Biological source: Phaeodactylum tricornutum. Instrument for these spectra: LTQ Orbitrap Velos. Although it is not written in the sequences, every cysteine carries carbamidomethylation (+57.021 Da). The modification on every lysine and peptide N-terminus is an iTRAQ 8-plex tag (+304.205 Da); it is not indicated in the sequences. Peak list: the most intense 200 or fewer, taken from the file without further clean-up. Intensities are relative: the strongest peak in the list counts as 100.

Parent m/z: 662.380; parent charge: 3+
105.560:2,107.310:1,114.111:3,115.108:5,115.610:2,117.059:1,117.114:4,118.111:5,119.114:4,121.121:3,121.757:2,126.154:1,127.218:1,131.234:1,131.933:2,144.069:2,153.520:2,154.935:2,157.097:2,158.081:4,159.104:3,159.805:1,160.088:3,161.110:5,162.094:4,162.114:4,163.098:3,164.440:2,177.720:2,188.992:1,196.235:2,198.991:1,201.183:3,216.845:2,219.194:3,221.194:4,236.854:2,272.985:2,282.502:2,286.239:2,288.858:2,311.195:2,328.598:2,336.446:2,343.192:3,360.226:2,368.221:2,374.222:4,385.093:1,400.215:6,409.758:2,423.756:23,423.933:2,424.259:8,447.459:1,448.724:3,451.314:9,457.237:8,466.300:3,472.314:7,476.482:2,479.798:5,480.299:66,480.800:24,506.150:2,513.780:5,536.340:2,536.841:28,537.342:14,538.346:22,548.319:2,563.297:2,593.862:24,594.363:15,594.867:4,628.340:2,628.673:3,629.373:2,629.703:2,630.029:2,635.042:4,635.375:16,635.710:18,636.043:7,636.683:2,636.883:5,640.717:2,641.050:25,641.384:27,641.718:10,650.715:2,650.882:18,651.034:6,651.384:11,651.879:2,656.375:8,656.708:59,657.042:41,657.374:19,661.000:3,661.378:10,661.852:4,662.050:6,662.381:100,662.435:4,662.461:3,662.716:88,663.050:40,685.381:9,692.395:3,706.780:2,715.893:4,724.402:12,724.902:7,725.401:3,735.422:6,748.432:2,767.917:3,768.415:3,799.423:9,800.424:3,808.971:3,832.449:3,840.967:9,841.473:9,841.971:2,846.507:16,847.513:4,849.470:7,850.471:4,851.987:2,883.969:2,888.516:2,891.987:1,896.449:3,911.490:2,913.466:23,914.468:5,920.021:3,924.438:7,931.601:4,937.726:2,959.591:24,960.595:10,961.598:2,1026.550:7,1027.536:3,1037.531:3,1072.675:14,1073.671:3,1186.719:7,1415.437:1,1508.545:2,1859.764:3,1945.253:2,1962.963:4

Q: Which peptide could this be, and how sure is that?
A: RQSAVIINNM[Oxidation]SK
Conf.: 99%

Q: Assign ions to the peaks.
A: y1 +K = 451.314, y2 +S = 538.346, y3 +M[Oxidation] = 685.381, y3++ = 343.192, y4 +N = 799.423, y4++ = 400.215, y5 +N = 913.466, y5++ = 457.237, y6 +I = 1026.550, y6++ = 513.780, b4++ = 374.222, b5 +V = 846.507, b5++ = 423.756, b6 +I = 959.591, b6++ = 480.299, b7 +I = 1072.675, b7++ = 536.841, b8 +N = 1186.719, b8++ = 593.862, b9++ +N = 650.882, b10++ +M[Oxidation] = 724.402, b11++ +S = 767.917, y3-CH4SO++ = 311.195, y4-CH4SO = 735.422, y4-CH4SO++ = 368.221, y5-CH4SO = 849.470, y5-NH3 = 896.449, y5-NH3++ = 448.724, b10-NH3++ = 715.893, a6 = 931.601, p-CH4SO+++ = 641.050, p-H2O+++ = 656.375, p-NH3+++ = 656.708, p+++ = 662.381, reporter ion = 114.111, reporter ion = 115.108, reporter ion = 117.114, reporter ion = 118.111, reporter ion = 119.114, reporter ion = 121.121, b5++ iso1 = 424.259, b6++ iso1 = 480.800, b7++ iso1 = 537.342, b8++ iso1 = 594.363, b8++ iso2 = 594.867, p-CH4SO+++ iso1 = 641.384, p-CH4SO+++ iso2 = 641.718, b9++ iso1 = 651.384, b9++ iso2 = 651.879, p-NH3+++ iso1 = 657.042, p-NH3+++ iso2 = 657.374, p+++ iso1 = 662.716, p+++ iso2 = 663.050, b10++ iso1 = 724.902, b10++ iso2 = 725.401, b11++ iso1 = 768.415, y4 iso1 = 800.424, b5 iso1 = 847.513, y5-CH4SO iso1 = 850.471, y5 iso1 = 914.468, b6 iso1 = 960.595, b6 iso2 = 961.598, b7 iso1 = 1073.671

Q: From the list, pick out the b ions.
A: b4, b5, b6, b7, b8, b9, b10 and b11.

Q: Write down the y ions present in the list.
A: y1, y2, y3, y4, y5 and y6.

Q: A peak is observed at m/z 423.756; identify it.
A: The ion b5++ gives the peak at m/z 423.756; it corresponds to the first 5 residues (RQSAV), charge 2+.